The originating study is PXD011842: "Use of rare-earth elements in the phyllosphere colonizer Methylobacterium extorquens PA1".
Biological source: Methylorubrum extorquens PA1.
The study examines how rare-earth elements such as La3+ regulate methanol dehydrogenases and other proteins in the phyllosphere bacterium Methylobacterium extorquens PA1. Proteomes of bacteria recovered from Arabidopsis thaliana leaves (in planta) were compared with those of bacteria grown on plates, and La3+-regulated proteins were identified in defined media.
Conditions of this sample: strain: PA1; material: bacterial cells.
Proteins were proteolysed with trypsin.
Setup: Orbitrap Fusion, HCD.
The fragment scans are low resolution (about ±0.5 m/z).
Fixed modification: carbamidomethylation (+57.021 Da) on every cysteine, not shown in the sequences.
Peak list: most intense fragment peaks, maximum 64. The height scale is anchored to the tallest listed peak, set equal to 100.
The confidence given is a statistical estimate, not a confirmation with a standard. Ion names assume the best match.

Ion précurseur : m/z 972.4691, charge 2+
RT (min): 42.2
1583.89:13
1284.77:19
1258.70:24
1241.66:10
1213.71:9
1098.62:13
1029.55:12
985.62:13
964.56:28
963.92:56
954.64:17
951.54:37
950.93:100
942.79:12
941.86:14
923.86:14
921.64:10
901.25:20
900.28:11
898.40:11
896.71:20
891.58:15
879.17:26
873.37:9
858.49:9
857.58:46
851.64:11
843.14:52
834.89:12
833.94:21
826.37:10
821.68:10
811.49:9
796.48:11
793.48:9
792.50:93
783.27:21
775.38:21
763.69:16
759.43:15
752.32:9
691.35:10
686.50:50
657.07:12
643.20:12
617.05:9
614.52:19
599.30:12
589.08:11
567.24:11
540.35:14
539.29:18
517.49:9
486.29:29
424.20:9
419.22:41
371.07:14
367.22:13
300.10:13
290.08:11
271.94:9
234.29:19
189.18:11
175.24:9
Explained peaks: 234.29 (y2); 419.22 (y4); 686.50 (y7); 857.58 (y9); 985.62 (y10); 1098.62 (y11); 1213.71 (y12); 1284.77 (y13); 643.20 (y13++); 1583.89 (y16); 792.50 (y16++); 843.14 (y17++); 1258.70 (b12); 763.69 (b15++); 1241.66 (b12-NH3); 963.92 (parent-H2O++); 858.49 (y9 13C)
Leading candidate: (carb)-TDTPSDADLKGNPGIGQSK
Estimated probability: 65%
Next best: something else (confidence 35%)
Neutral mass: 1942.924 Da